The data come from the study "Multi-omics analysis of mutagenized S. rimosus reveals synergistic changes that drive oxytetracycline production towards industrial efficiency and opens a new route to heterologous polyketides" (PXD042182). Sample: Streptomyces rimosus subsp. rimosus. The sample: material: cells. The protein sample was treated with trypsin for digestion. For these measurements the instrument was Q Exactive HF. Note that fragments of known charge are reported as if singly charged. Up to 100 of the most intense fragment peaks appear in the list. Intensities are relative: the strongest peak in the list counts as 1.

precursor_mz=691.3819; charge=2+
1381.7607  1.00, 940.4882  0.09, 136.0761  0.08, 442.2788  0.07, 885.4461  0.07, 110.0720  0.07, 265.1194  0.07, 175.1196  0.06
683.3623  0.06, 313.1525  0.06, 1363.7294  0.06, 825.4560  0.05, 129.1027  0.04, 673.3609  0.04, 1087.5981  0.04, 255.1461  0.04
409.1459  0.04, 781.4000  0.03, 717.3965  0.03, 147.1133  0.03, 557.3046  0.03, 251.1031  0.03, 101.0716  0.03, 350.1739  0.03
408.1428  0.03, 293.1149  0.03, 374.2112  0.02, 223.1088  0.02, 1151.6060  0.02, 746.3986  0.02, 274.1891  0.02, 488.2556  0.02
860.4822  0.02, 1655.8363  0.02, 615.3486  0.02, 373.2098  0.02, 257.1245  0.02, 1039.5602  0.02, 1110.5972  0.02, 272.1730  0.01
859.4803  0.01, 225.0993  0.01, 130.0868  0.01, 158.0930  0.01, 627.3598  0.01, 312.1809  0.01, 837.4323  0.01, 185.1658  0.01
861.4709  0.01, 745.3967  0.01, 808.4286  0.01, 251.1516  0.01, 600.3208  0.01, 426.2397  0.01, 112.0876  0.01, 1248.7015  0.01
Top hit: RLQAIGADDVAPR
ID confidence: 90%
Elemental formula: C58H100N20O19; Calculated mass: 1380.7474 Da; Precursor error: +1.4 ppm; Matched intensity: 55%; Protein: DNA-directed RNA polymerase subunit beta (rpoB, A0ABY3Z409); Residues: 941-953; Protein's organism: Streptomyces rimosus; Observed mass: 1380.749 Da; Order not fixed by the main ion series: R1-D8
Ions assigned:
y1	175.1196
y2	272.1730
y4	442.2788
y5	557.3046
b8	825.4560
b9	940.4882
b10	1039.5602
b11	1110.5972
y1-NH3	158.0930
y2-NH3	255.1461
b8-NH3	808.4286
parent	1381.7607
Imm-Q	101.0716
Imm-R-NH3	112.0876